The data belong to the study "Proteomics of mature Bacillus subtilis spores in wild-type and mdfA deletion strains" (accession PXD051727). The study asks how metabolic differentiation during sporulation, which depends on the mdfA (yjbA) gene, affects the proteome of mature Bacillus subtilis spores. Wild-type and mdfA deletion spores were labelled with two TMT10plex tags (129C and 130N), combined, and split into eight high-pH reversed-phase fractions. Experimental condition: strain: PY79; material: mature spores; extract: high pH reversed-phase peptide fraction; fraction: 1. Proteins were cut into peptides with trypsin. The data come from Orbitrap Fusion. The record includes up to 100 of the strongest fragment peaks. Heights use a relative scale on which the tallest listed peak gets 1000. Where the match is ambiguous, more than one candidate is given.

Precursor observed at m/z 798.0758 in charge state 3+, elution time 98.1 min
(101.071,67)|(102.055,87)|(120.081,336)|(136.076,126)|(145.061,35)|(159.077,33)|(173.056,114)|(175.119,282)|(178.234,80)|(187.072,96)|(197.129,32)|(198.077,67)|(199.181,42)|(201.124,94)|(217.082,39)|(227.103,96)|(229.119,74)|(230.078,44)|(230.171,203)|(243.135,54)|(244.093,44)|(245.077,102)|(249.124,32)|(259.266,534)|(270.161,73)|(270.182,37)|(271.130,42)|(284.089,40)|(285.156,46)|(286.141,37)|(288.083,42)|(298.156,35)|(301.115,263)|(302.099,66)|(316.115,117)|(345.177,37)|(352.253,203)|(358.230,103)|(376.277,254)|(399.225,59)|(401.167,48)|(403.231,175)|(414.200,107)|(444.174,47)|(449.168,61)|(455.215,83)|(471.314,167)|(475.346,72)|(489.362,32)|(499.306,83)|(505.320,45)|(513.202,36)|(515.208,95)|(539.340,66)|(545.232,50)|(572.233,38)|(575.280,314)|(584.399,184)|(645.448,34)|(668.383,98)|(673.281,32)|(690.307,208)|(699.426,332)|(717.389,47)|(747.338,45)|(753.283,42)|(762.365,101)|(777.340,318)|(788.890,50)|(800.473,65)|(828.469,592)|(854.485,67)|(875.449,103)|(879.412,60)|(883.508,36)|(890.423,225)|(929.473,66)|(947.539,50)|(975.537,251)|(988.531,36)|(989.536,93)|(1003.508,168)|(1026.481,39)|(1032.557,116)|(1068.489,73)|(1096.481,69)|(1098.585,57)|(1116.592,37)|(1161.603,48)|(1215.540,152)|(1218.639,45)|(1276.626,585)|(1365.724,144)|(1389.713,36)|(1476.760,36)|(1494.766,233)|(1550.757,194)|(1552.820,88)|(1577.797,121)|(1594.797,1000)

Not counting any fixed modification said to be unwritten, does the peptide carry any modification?
Yes, specifically a TMT 6/10/11-plex tag on the N-terminus and deamidation on N14.

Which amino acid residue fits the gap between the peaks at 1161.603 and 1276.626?
The peaks are 115.023 apart, matching aspartate (D) with residue mass 115.027.

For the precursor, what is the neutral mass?
2391.206 Da, where the mass equals 3 times (m/z − 1.00728).

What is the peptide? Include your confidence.
[+229.1629]-QIIDEFGEDILLSN[+0.9840]GDIDR
ID confidence: 99%

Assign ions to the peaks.
101.071 (imm Q); 102.055 (imm E); 120.081 (imm F); 175.119 (y1); 230.171 (whole tag); 284.089 (int. GED-H2O); 286.141 (int. GDI); 288.083 (int. N[+0.9840]GD); 302.099 (int. GED); 358.230 (b1); 401.167 (int. N[+0.9840]GDI); 403.231 (y3); 449.168 (int. DEFG); 471.314 (b2); 575.280 (y5); 584.399 (b3); 673.281 (y6-NH3); 690.307 (y6); 699.426 (b4); 777.340 (y7); 800.473 (a5); 828.469 (b5); 890.423 (y8); 947.539 (a6); 975.537 (b6); 1003.508 (y9); 1032.557 (b7); 1098.585 (y10-H2O); 1116.592 (y10); 1161.603 (b8); 1276.626 (b9); 1389.713 (b10)